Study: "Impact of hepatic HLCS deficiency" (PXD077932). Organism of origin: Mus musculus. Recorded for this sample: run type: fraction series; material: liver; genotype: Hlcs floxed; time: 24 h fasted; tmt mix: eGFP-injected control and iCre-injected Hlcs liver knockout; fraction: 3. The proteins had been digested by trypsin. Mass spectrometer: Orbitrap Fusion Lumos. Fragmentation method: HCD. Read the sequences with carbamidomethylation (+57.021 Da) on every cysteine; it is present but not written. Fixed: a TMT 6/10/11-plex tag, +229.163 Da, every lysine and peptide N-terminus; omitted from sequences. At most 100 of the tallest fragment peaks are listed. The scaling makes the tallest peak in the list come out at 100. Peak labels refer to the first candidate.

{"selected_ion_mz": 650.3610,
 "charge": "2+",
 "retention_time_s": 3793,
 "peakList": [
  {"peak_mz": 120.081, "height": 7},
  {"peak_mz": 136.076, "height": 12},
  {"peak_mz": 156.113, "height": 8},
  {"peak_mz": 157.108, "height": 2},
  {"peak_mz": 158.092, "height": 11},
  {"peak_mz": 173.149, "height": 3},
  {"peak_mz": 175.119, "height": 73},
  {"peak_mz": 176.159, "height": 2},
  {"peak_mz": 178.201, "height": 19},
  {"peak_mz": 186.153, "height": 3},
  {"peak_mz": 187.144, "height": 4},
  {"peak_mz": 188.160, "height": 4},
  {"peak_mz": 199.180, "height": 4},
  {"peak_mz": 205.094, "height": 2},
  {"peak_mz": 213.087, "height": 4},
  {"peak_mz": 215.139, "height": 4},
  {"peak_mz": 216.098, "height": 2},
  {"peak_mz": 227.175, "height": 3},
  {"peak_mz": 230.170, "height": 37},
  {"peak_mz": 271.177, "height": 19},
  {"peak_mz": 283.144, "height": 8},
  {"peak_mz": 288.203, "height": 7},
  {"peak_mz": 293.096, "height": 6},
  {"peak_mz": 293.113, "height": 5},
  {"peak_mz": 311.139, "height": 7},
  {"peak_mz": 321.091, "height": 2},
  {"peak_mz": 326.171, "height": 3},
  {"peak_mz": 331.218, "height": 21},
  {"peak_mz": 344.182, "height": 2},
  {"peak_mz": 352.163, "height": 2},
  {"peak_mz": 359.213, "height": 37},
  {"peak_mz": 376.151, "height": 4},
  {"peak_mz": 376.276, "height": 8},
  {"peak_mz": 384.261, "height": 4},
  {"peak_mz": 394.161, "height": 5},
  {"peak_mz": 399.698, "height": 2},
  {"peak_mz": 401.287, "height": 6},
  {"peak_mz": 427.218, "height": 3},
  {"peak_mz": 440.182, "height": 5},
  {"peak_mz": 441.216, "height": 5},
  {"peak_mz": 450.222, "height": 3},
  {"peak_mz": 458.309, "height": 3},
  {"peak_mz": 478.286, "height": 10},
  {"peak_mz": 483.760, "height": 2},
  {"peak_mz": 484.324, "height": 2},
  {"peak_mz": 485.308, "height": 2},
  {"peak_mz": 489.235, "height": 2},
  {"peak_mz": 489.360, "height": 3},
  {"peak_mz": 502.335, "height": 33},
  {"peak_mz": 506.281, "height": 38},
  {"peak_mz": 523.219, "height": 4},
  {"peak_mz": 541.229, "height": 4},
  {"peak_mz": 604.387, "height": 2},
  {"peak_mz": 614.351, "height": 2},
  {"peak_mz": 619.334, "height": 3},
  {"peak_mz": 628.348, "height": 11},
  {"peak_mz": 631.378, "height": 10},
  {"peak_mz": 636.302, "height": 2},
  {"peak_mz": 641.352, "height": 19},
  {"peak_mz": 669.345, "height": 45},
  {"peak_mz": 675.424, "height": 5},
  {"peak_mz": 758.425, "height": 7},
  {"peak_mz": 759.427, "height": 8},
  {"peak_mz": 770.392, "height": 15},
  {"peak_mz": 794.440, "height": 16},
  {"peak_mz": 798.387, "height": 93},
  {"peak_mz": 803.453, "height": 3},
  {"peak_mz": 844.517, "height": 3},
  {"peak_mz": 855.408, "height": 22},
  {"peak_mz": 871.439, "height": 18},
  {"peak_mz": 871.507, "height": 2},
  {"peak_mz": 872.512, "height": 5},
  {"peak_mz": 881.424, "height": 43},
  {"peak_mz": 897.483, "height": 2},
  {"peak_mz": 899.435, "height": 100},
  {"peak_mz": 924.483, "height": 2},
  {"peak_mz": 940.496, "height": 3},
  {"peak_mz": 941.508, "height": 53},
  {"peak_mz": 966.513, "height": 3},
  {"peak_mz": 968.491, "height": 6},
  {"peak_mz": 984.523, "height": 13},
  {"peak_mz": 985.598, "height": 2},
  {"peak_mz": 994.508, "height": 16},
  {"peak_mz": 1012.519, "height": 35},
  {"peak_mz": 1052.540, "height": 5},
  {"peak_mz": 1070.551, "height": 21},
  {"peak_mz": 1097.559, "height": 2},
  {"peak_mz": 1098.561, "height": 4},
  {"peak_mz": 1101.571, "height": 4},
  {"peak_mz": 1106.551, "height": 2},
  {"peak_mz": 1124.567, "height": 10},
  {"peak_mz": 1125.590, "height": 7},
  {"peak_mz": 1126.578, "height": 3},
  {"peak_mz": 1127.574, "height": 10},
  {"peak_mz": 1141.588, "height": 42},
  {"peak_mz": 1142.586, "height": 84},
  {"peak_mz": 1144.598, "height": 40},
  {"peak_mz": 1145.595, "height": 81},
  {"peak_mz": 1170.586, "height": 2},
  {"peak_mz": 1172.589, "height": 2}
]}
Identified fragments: 175.12 y1, 288.20 y2, 401.29 y3, 502.34 y4, 631.38 y5, 794.44 y6, 941.51 y7, 359.21 b1, 506.28 b2, 669.35 b3, 798.39 b4, 899.44 b5, 1012.52 b6, 157.11 y1-H2O, 158.09 y1-NH3, 271.18 y2-NH3, 384.26 y3-NH3, 484.32 y4-H2O, 485.31 y4-NH3, 614.35 y5-NH3, 924.48 y7-NH3, 881.42 b5-H2O, 994.51 b6-H2O, 331.22 a1, 478.29 a2, 770.39 a4, 871.44 a5, 984.52 a6, 641.35 precursor-H2O 2+, 187.14 internal TL-CO, 199.18 internal LL-CO, 215.14 internal TL, 227.18 internal LL, 283.14 internal FY-CO, 293.11 internal YE, 311.14 internal FY, 326.17 internal ETL-H2O, 344.18 internal ETL, 376.15 internal YET-H2O, 394.16 internal YET, 440.18 internal FYE, 541.23 internal FYET, 120.08 imm. F, 136.08 imm. Y, 230.17 whole tag
Assignment: EFYETLLR (99%)
Calculated mass: 1298.7073 Da | Mass error: +0.1 ppm | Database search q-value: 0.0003 | Source protein: Kynurenine formamidase (Afmid, Q8K4H1) | Location: 257-264 | Protein's organism: Mus musculus